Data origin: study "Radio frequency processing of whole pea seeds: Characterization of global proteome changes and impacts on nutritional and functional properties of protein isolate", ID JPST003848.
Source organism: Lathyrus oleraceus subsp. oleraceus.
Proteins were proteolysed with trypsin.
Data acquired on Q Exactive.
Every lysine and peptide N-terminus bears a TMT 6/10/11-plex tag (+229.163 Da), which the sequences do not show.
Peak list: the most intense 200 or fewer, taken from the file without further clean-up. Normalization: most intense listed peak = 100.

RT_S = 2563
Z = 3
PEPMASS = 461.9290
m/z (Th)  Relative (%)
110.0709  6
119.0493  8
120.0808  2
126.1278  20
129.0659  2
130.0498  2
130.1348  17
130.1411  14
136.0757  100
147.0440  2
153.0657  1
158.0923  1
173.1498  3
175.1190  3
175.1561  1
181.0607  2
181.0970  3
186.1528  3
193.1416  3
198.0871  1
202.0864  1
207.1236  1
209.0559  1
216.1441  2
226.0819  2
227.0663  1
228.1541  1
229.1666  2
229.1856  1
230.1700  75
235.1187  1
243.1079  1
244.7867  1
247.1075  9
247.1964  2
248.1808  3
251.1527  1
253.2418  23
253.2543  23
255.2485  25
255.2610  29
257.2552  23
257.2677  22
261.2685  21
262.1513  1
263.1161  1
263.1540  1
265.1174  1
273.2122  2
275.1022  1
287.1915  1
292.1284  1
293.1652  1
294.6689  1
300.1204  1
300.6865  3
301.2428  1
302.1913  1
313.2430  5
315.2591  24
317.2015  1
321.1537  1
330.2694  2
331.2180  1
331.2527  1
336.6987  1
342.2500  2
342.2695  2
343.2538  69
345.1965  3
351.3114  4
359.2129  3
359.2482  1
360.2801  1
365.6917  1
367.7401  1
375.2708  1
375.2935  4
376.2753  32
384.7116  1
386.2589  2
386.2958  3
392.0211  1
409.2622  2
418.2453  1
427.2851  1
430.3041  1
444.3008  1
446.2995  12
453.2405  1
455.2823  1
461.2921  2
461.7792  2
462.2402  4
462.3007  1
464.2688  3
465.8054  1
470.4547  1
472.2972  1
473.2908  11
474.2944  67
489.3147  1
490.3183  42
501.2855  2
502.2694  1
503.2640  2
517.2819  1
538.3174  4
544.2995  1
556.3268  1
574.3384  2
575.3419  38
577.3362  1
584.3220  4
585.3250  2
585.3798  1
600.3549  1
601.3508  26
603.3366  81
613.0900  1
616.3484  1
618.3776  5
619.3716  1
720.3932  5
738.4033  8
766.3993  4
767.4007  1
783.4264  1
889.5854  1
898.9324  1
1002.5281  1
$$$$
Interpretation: LMEYQNK
Confidence in the match: confident
Elemental formula: C56[13C]8H104N12[15N]2O17S
Bond coverage: 6 of 6
Measured neutral mass: 1382.765 Da
Stretches of unproven order: none
Peak assignments: {"126.1278": "reporter ion", "130.1348": "reporter ion", "130.1411": "reporter ion", "136.0757": "immonium Y", "230.1700": "cleaved tag", "243.1079": "QN internal", "292.1284": "YQ internal", "315.2591": "a1", "343.2538": "b1", "359.2482": "y1-NH3", "376.2753": "y1", "446.2995": "a2", "473.2908": "y2-NH3", "474.2944": "b2", "490.3183": "y2", "575.3419": "a3", "601.3508": "y3-NH3", "603.3366": "b3", "618.3776": "y3", "738.4033": "a4", "766.3993": "b4", "767.4007": "b4 isotope"}